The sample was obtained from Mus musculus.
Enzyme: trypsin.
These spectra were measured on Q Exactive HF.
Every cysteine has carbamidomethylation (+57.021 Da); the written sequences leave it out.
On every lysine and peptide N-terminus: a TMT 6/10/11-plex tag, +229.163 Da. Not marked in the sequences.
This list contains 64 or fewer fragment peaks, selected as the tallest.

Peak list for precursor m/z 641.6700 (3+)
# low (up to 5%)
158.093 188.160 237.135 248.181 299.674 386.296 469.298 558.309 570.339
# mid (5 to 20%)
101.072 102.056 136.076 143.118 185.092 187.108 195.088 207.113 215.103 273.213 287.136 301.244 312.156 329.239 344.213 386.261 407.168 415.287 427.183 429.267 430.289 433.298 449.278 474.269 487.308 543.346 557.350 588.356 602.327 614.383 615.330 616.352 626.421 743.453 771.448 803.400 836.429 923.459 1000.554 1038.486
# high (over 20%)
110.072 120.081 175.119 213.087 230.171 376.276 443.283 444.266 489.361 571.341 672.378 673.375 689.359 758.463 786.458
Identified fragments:
101.07  imm. Q
102.06  imm. E
120.08  imm. F
158.09  y1-NH3
175.12  y1
230.17  tag ion
287.14  y2-NH3
301.24  a1
329.24  b1
386.26  b2
469.30  b3-H2O
474.27  y4
487.31  b3
588.36  a4
602.33  y5
616.35  b4
673.38  b5
689.36  y6
758.46  a6
786.46  b6
836.43  y7
923.46  y8
1000.55  b8
1038.49  y9
Top candidate: VGTEGLVDSFSQGLER, probability 0.90
Modified residues: only the fixed ones
Organism: Mus musculus
Measured neutral mass: 1921.988 Da
Order not fixed by the main ion series: G13-E15